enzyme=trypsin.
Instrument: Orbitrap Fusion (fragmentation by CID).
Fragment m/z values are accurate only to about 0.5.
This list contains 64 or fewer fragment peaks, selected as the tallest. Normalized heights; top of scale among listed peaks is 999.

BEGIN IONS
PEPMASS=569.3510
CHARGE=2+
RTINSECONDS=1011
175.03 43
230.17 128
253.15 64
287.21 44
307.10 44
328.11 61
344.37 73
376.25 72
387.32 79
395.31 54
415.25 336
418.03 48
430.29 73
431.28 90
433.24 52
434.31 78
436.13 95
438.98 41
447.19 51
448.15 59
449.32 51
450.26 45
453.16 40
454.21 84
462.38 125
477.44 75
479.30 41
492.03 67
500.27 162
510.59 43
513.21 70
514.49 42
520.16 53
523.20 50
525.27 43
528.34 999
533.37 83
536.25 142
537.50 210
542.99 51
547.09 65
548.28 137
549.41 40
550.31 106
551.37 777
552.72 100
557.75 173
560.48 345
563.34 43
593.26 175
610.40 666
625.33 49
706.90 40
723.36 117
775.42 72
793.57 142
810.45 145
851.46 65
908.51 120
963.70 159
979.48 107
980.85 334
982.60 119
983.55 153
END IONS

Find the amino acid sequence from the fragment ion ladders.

The precursor at m/z 569.3510 with charge 2+ has a neutral mass of 1136.687 Da.

In the y series, reading runs from the C-terminus and begins at water plus a proton (19.018):
y1 175.03: +156.01 = R
y? 610.40: +435.37 = an unresolved gap
y? 723.36: +112.96 = L/I
y? 851.46: +128.10 = tentatively Q, or A + G, order unknown
From the final y ion to the whole peptide (MH+): 286.23 = G with the terminal +229.16

b ions, from the N-terminus, starting at a proton (1.007):
b1 287.21: +286.20 = G with the terminal +229.16
b2 344.37: +57.16 = G
b3 415.25: +70.88 = A
b4 528.34: +113.09 = L/I
b5 625.33: +96.99 = P
b7 793.57: +168.24 = tentatively A + P, order unknown
b? 963.70: +170.13 = tentatively A + V, or G + L/I, order unknown
Gap from the last b ion to MH+ - H2O: 155.98 = R

Sequence with mass gaps: (+229.16)-GGALP[168.24 Da][170.13 Da]R. I and L are not distinguished.

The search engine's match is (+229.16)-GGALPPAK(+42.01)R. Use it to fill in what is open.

Gap 168.24 -> PA (168.090)
Gap 170.13 -> K(+42.01) (170.106)
Its calculated mass is 1136.687 Da, and the precursor gives 1136.687.

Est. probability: 99%
Annotated peaks: 175.03: y1; 287.21: b1; 344.37: b2; 387.32: a3; 415.25: b3; 528.34: b4; 560.48: prec-H2O++; 593.26: y5-NH3; 610.40: y5; 625.33: b5; 723.36: y6; 775.42: b7-H2O; 793.57: b7; 851.46: y8; 963.70: b8